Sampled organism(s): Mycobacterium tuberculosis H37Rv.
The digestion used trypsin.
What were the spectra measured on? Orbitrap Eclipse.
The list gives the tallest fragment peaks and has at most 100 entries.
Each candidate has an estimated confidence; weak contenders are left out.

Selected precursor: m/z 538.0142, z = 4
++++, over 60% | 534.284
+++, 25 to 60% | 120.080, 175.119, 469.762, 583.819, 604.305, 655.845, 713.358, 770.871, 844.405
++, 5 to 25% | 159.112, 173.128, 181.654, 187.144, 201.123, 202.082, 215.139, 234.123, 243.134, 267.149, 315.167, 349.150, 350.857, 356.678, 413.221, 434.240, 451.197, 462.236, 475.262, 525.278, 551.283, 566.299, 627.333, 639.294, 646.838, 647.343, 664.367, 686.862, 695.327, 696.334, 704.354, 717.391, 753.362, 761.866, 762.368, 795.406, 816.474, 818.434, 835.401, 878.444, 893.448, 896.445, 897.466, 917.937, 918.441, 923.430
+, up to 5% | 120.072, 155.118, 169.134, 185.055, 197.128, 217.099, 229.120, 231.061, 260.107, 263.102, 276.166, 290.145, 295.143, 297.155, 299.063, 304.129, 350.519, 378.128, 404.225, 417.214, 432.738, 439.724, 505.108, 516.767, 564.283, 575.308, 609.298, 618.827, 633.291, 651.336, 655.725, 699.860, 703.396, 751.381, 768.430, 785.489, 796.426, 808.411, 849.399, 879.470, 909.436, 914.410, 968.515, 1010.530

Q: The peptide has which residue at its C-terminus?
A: Arginine (R)

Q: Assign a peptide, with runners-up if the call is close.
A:
- LSNFFDDGSVELLHERDR (0.99)

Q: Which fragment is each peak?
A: [(120.080, "immonium F"), (173.128, "a2"), (175.119, "y1"), (201.123, "b2"), (202.082, "int SN"), (215.139, "int EL-CO"), (229.120, "int VE"), (231.061, "int DD"), (243.134, "int EL"), (263.102, "int FD"), (267.149, "int FF-CO"), (290.145, "y2"), (295.143, "int FF"), (297.155, "b3-H2O"), (315.167, "b3"), (349.150, "int SNF"), (356.678, "y5^2"), (378.128, "int FDD"), (413.221, "y6^2"), (434.240, "a4"), (462.236, "b4"), (469.762, "y7^2"), (525.278, "y8-H2O^2"), (534.284, "y8^2"), (575.308, "y9-NH3^2"), (583.819, "y9^2"), (609.298, "b5"), (627.333, "y10^2"), (646.838, "y11-H2O^2"), (647.343, "y11-H2O^2 M+1"), (655.845, "y11^2"), (695.327, "y5-NH3"), (704.354, "y12-H2O^2"), (713.358, "y12^2"), (761.866, "y13-H2O^2"), (762.368, "y13-H2O^2 M+1"), (770.871, "y13^2"), (808.411, "y6-NH3"), (835.401, "y14-H2O^2"), (844.405, "y14^2"), (917.937, "y15^2"), (918.441, "y15^2 M+1")]
Likely interfering peptide: VPPGEALMTLEAQTR, 3+, precursor 538.28. Ions: b2 197.128, y2 276.166, y3 404.225, y4 475.262, b6 551.283, y5 604.305, b7 664.367, y6 717.391, b8 795.406, y7 818.434